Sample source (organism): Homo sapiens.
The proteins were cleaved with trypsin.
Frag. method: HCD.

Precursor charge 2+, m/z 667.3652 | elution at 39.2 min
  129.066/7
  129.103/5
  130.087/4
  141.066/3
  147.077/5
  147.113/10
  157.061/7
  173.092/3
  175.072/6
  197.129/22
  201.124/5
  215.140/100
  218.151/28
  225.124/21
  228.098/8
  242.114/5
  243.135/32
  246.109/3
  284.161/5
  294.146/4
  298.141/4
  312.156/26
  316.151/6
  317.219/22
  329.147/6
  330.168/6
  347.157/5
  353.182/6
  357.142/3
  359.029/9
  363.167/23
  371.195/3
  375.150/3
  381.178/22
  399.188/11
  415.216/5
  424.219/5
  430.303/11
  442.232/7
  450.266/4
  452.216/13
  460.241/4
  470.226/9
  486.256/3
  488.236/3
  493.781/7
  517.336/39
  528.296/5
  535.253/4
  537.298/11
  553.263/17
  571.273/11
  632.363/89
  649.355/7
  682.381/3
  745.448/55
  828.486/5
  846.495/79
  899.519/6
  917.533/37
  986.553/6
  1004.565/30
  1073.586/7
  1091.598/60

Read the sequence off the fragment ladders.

The 2+ precursor at m/z 667.3652 corresponds to a neutral mass of 1332.716 Da.

Stepping through the y ions from the C-terminus, beginning from water plus a proton (19.018):
y1 147.113: +128.095 = K
y2 218.151: +71.038 = A
y3 317.219: +99.068 = V
y4 430.303: +113.084 = L/I
y5 517.336: +87.033 = S
y6 632.363: +115.027 = tentatively D
y7 745.448: +113.085 = L/I
y8 846.495: +101.047 = T
y9 917.533: +71.038 = A
y10 1004.565: +87.032 = S
y11 1091.598: +87.033 = S
MH+ exceeds the last y ion by 242.13, corresponding to perhaps E + L/I, or K + N (order unknown)

b-ion ladder, read starting at the N-terminus, from a single proton (1.007):
b2 243.135: +242.128 = perhaps E + L/I, or K + N (order unknown)
b3 330.168: +87.033 = S
b5 488.236: +158.068 = perhaps A + S, or G + T (order unknown)

Together the steps give {242.128}SSATL{115.027}SLVAK, with each open stretch written as its mass. I and L are not distinguished.

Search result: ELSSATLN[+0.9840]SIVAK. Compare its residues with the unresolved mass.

EL weighs 242.127, for the gap of 242.128.
N[+0.9840] weighs 115.027, for the gap of 115.027.
Total: 1332.714 Da calculated, 1332.716 Da from the precursor.

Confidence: 99%
Ion assignments: 129.103 is y1-H2O, 130.087 is y1-NH3, 147.077 is internal SS-CO, 147.113 is y1, 157.061 is internal SS-H2O, 173.092 is internal AT, 175.072 is internal SS, 201.124 is y2-NH3, 215.140 is a2, 218.151 is y2, 225.124 is b2-H2O, 228.098 is internal SSA-H2O, 243.135 is b2, 246.109 is internal SSA, 298.141 is internal LN[+0.9840]S-H2O, 312.156 is b3-H2O, 316.151 is internal LN[+0.9840]S, 317.219 is y3, 330.168 is b3, 347.157 is internal SSAT, 399.188 is b4-H2O, 430.303 is y4, 450.266 is y9-H2O 2+, 460.241 is a5, 470.226 is b5-H2O, 488.236 is b5, 493.781 is y10-H2O 2+, 517.336 is y5, 537.298 is y11-H2O 2+, 571.273 is b6-H2O, 632.363 is y6, 745.448 is y7, 828.486 is y8-H2O, 846.495 is y8, 899.519 is y9-H2O, 917.533 is y9, 986.553 is y10-H2O, 1004.565 is y10, 1073.586 is y11-H2O, 1091.598 is y11